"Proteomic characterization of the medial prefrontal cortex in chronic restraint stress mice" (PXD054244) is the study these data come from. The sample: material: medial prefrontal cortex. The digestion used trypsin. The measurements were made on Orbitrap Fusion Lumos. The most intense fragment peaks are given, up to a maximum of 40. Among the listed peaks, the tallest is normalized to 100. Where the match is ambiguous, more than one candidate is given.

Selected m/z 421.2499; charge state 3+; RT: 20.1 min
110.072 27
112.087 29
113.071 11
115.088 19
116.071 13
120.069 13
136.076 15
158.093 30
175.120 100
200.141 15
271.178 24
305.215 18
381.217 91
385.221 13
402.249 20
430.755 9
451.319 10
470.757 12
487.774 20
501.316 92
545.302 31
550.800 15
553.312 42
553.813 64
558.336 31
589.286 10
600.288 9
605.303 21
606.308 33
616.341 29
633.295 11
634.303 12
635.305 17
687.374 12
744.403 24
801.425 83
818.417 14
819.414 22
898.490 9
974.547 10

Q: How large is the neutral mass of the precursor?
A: First m/z − 1.00728, then × 3: 1260.728 Da.

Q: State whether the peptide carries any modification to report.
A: Yes (a TMTpro tag on the N-terminus).

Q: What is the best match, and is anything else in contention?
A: [TMTpro]-RGGADVNIR
Reliability: very high, 99%
Lower-ranked matches: -

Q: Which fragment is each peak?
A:
175.120	y1
501.316	y4
381.217	b5++
801.425	y8
558.336	b3-NH3
158.093	y1-NH3
112.087	R-NH3 immonium
616.341	y5
744.403	y7
271.178	y2-NH3
402.249	y3
487.774	b7++
305.215	whole tag
385.221	y3-NH3
687.374	y6
974.547	b7
430.755	b6++

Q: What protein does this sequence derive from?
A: U1 small nuclear ribonucleoprotein 70 kDa (Snrnp70, Q62376), residues 201 to 209.

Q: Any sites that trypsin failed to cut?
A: The count is 1, after R1.

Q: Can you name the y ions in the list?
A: y1, y3, y4, y5, y6, y7 and y8.

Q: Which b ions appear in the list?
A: b5, b6 and b7.